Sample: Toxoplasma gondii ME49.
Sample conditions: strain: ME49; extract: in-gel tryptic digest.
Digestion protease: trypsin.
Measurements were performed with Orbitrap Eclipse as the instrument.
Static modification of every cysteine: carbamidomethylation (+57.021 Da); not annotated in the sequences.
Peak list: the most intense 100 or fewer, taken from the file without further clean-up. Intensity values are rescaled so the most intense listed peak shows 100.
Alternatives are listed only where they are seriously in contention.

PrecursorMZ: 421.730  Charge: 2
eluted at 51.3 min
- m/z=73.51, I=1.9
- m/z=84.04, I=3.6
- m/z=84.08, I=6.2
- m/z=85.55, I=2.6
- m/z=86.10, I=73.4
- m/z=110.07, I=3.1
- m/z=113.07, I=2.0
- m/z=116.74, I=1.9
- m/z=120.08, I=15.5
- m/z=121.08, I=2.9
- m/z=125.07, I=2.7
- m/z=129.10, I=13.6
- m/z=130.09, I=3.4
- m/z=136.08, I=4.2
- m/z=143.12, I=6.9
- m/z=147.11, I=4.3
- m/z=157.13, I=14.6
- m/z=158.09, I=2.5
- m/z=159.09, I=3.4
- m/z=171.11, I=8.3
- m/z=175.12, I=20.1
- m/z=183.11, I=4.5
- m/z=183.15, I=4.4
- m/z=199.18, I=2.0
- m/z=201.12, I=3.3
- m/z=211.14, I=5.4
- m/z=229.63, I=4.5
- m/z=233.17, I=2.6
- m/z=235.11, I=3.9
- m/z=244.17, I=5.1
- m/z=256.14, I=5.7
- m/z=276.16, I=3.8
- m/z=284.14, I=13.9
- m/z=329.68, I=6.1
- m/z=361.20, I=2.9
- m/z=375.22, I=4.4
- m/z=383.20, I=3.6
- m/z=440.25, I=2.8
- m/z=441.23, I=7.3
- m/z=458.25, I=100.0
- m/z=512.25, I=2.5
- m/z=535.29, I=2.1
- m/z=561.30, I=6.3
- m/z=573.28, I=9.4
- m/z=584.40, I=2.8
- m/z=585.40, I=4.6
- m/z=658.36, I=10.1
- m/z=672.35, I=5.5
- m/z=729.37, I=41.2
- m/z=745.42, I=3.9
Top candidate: LGVDPWR
Estimated probability: 99%
Alternative assignments: nothing close
Molecular formula: C39H59N11O10
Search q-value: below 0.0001
Organism: Toxoplasma gondii
Precursor neutral mass: 841.445 Da
Order not fixed by the main ion series: none
Fragment annotation:
86.10 L/I immonium
143.12 a2
158.09 y1-NH3
159.09 W immonium
171.11 b2
175.12 y1
256.14 PW-CO internal
284.14 PW internal
361.20 y2
441.23 y3-NH3
458.25 y3
573.28 y4
672.35 y5
729.37 y6